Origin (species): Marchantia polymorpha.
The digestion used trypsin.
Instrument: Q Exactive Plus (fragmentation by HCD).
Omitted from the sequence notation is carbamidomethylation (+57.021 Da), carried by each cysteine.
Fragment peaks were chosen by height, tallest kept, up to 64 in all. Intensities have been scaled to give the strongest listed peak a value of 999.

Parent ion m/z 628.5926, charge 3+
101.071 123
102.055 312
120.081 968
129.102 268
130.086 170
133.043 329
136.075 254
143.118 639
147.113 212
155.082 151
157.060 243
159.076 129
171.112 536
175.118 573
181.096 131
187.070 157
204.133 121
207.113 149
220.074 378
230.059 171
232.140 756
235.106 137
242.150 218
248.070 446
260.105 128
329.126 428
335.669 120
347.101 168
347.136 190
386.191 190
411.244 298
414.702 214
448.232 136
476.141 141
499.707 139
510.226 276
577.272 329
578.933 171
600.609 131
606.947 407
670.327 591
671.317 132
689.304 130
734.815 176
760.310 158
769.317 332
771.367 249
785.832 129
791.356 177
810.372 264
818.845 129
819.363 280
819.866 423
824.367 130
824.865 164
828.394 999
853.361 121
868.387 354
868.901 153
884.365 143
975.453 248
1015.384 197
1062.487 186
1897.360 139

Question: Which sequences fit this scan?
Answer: CSVCGEESFGTGSDHVR
Assignment confidence: near certain, 99%

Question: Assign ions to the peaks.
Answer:
m/z 175.118: y1
m/z 411.244: y3
m/z 670.327: y6
m/z 335.669: y6++
m/z 771.367: y7
m/z 386.191: y7++
m/z 828.394: y8
m/z 414.702: y8++
m/z 975.453: y9
m/z 1062.487: y10
m/z 689.304: y13++
m/z 769.317: y14++
m/z 818.845: y15++
m/z 248.070: b2
m/z 347.136: b3
m/z 810.372: y8-H2O
m/z 760.310: y14-H2O++
m/z 853.361: y16-H2O++
m/z 230.059: b2-H2O
m/z 329.126: b3-H2O
m/z 133.043: a1
m/z 220.074: a2
m/z 159.076: internal-GT
m/z 187.070: internal-GE
m/z 207.113: internal-SF-CO
m/z 235.106: internal-SF
m/z 260.105: internal-VC
m/z 347.101: internal-CGE
m/z 476.141: internal-CGEE
m/z 102.055: imm. E
m/z 120.081: imm. F

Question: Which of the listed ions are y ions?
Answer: y1, y3, y6, y7, y8, y9, y10, y13, y14 and y15.